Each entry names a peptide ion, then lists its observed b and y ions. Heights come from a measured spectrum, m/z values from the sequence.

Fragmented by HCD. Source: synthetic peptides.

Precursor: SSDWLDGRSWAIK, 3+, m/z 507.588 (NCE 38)
147.113: 100% y1; 175.071: 46% b2; 260.197: 35% y2; 290.098: 9% b3; 331.234: 10% y3
409.238: 39% y7++; 466.751: 14% y8++; 476.178: 2% b4; 523.293: 34% y9++; 604.345: 5% y5
616.333: 32% y10++; 673.846: 17% y11++; 717.362: 7% y12++; 817.468: 40% y7; 932.495: 58% y8
1045.579: 39% y9

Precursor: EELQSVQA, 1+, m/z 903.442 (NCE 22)
218.114: 9% y2; 259.092: 7% b2; 317.182: 5% y3; 372.177: 8% b3; 404.214: 11% y4
500.235: 35% b4; 532.273: 20% y5; 587.267: 34% b5; 645.357: 16% y6; 686.336: 100% b6
814.394: 52% b7

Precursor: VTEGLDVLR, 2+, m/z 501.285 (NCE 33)
175.119: 32% y1; 201.123: 29% b2; 288.203: 13% y2; 387.271: 24% y3; 502.298: 28% y4
615.382: 13% y5; 672.404: 88% y6; 801.446: 100% y7; 902.494: 51% y8

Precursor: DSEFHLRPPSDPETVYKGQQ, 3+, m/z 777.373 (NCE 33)
147.076: 61% y1; 203.066: 27% b2; 275.135: 11% y2; 312.161: 2% y5++; 332.109: 46% b3
332.156: 10% y3; 443.214: 26% b7++; 460.251: 50% y4; 476.740: 2% y8++; 479.177: 6% b4
491.741: 7% b8++; 525.267: 9% y9++; 540.267: 6% b9++; 583.783: 17% b10++; 616.236: 42% b5
623.315: 41% y5; 641.297: 100% b11++; 689.823: 5% b12++; 722.383: 10% y6; 723.349: 16% y13++
729.320: 22% b6; 754.344: 22% b13++; 801.400: 12% y14++; 804.868: 29% b14++; 823.431: 18% y7
854.402: 15% b15++; 857.942: 14% y15++; 885.421: 39% b7; 926.471: 10% y16++; 935.934: 6% b16++
952.473: 7% y8; 1000.005: 4% y17++; 1028.492: 3% b18++; 1049.526: 27% y9; 1079.527: 5% b9
1166.559: 5% b10; 1281.586: 22% b11

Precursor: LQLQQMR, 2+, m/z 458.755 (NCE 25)
175.119: 5% y1; 242.150: 43% b2; 306.159: 5% y2; 338.184: 2% y5++; 355.234: 4% b3
402.213: 6% y6++; 434.218: 10% y3; 562.277: 24% y4; 675.361: 100% y5; 803.419: 10% y6

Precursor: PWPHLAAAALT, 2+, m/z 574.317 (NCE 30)
120.066: 28% y1; 233.150: 23% y2; 284.139: 18% b2; 316.171: 4% b5++; 351.690: 14% b6++
387.208: 39% b7++; 422.727: 100% b8++; 458.245: 50% b9++; 514.787: 3% b10++; 518.251: 6% b4
631.335: 7% b5; 702.372: 8% b6; 773.409: 9% b7; 844.446: 22% b8; 864.494: 4% y9
915.484: 68% b9; 1028.568: 11% b10

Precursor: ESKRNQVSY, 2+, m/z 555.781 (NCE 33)
182.081: 61% y1; 269.113: 100% y2; 308.164: 8% b5++; 368.182: 5% y3; 372.193: 19% b6++
421.728: 63% b7++; 465.244: 46% b8++; 491.259: 50% y8++; 501.278: 11% b4; 615.321: 16% b5
743.379: 43% b6; 766.384: 20% y6; 842.448: 47% b7; 894.479: 7% y7; 929.480: 6% b8
981.511: 7% y8

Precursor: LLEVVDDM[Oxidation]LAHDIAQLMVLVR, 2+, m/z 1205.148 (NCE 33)
175.119: 62% y1; 227.175: 69% b2; 274.187: 12% y2; 356.218: 100% b3; 387.271: 29% y3
455.286: 42% b4; 486.340: 18% y4; 554.355: 10% b5; 617.380: 10% y5; 647.869: 5% y11++
730.464: 13% y6; 784.409: 26% b7; 813.447: 9% y14++; 858.523: 14% y7; 870.960: 10% y15++
896.961: 13% b16++; 928.474: 11% y16++; 929.560: 25% y8; 978.008: 9% y17++; 1042.644: 24% y9
1148.606: 4% y20++; 1157.671: 40% y10; 1294.730: 52% y11; 1365.767: 26% y12; 1478.851: 5% y13
1792.915: 12% b16